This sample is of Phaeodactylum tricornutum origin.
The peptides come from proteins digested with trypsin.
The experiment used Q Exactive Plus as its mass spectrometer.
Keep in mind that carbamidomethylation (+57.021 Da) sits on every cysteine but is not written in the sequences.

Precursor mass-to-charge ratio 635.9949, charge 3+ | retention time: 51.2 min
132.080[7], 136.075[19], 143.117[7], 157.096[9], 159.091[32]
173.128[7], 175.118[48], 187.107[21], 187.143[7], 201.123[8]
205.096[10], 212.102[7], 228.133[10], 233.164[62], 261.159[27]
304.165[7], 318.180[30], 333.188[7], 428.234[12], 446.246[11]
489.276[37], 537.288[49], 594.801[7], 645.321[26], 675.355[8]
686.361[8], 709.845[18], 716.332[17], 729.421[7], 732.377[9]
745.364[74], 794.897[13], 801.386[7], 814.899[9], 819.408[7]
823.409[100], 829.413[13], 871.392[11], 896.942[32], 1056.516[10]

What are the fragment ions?
mz,ion
175.118,y1 +R
446.246,y3 +RD
537.288,y9++
594.801,y10++ +D
645.321,y11++ +T
709.845,y12++ +E
745.364,y13++ +A
794.897,y14++ +V
823.409,y15++ +G
896.942,y16++ +F
261.159,b2 +IF
318.180,b3 +G
428.234,y3-H2O
716.332,y6-NH3
829.413,y7-NH3
814.899,y15-NH3++
233.164,a2
157.096,internal-GV
205.096,internal-FG
228.133,internal-NL
304.165,internal-FGV

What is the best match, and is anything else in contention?
IFGVAETDNLIATDRDR
Assignment confidence: confident

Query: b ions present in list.
b2 and b3.